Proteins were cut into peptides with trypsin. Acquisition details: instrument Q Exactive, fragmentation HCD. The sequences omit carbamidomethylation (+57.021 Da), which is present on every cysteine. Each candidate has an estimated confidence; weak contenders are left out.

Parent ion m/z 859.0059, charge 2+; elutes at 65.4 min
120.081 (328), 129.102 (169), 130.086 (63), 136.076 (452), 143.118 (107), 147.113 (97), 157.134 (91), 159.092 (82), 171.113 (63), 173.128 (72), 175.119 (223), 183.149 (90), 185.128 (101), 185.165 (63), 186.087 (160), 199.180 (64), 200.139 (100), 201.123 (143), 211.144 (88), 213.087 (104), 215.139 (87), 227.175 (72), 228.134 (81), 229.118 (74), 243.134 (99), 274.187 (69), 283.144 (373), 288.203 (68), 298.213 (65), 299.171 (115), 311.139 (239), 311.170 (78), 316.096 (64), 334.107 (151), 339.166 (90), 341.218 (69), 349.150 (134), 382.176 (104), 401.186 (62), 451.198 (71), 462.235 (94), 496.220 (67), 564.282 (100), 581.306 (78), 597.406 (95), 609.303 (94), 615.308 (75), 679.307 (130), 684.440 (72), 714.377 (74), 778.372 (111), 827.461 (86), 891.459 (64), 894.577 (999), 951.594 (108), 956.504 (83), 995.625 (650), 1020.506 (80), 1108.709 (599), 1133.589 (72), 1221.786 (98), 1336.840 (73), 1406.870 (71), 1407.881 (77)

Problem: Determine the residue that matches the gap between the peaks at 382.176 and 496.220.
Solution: With a residue mass of 114.043, asparagine (N) matches the gap of 114.044.

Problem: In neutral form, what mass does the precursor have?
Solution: In daltons, 1715.997, from (m/z − 1.00728) × 2.

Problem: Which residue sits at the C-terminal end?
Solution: R (arginine).

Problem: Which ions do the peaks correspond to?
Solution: 894.577 [y8]; 995.625 [y9]; 1108.709 [y10]; 136.076 [immonium Y]; 283.144 [a2]; 120.081 [immonium F]; 311.139 [b2]; 175.119 [y1]; 186.087 [int. AN]; 201.123 [int. LS]; 349.150 [int. YAN]; 299.171 [int. ANL]; 382.176 [b3]; 200.139 [int. NL-28]; 1221.786 [y11]; 597.406 [y5]; 609.303 [b5]; 462.235 [int. YANL]; 183.149 [int. PL-28]; 211.144 [int. PL]; 215.139 [int. LT]; 228.134 [int. NL]; 581.306 [a5]; 1407.881 [y13+i]; 173.128 [int. LS-28]; 227.175 [int. LL]; 684.440 [y6]; 1406.870 [y13]; 341.218 [int. NLL]; 288.203 [y2]; 496.220 [b4]; 199.180 [int. LL-28]

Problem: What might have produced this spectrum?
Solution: FYANLLTPLSPLVLR
Conf.: 0.99

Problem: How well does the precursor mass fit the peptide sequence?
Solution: Calculated m/z: 859.0060; error: -0.1 ppm.

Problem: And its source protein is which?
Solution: FprA family A-type flavoprotein (HA285_00910, A0A7J4MTT3, Methanothermobacter thermautotrophicus), residues 198 to 212 (shared; other genes: 1).